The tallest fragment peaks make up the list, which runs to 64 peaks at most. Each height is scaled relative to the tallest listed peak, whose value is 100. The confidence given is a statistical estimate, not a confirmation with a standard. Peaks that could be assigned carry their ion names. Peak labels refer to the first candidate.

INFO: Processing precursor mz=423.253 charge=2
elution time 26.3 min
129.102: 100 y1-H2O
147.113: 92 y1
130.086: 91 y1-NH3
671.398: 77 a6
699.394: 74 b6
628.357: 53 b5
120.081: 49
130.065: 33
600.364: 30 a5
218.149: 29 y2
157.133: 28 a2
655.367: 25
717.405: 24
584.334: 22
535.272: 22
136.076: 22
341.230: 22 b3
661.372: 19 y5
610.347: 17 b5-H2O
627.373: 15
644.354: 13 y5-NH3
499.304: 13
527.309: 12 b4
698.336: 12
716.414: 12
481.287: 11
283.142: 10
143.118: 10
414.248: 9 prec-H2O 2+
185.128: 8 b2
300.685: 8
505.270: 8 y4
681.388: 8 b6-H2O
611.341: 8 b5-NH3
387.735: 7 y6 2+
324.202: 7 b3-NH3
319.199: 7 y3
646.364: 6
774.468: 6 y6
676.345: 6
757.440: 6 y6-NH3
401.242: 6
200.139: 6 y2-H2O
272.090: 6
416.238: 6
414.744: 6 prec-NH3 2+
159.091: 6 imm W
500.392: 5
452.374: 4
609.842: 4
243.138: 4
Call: ALRWTAK
Conf.: 99%
Formula: C39H64N12O9
Explained intensity: 69%
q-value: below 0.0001
Specificity: one end was not made by the enzyme
Stretches of unproven order: none

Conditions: The analysed material came from Homo sapiens. The sample: material: L-PRF conditioned medium; extract: conditioned medium, 3 kDa ultrafiltration. Cleaved with trypsin. Fragmentation: HCD; instrument: LTQ Orbitrap Elite.